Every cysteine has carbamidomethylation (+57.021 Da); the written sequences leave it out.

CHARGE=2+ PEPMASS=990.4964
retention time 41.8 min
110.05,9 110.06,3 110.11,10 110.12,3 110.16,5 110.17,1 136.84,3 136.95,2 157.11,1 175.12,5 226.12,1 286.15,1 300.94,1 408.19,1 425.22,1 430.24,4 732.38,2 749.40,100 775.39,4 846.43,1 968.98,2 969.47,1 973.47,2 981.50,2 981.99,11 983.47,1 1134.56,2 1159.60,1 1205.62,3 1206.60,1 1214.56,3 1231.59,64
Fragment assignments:
ion	m/z
y1	175.12
y3	425.22
y6	749.40
y10	1134.56
y11	1205.62
b2	286.15
b6	775.39
b11	1231.59
y1-H2O	157.11
y3-NH3	408.19
y6-NH3	732.38
b11-NH3	1214.56
parent-H2O++	981.50
parent-NH3++	981.99
internal PQ	226.12
Likeliest peptide: REFNVEANVGDPQVSYR 0.90
Elemental formula: C85H130N26O29
Calculated mass: 1978.9497 Da
Mass error: +14.4 ppm
Matched intensity: 80%
Cleavages seen: 6 of 16
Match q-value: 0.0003
Protein: Elongation factor G (fusA, A0A1D2JVD7)
Location: 465-481
Measured neutral mass: 1978.978 Da
Stretches of unproven order: R1-E2, F3-E6, N8-D11, P12-V14, S15-Y16

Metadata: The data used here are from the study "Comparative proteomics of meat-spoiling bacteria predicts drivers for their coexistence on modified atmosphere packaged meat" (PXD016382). The sample: material: bacterial cells; medium: meat simulation medium; time: exponential growth phase. Proteolytic enzyme: trypsin. MS instrument: Q Exactive HF-X | fragmentation: HCD.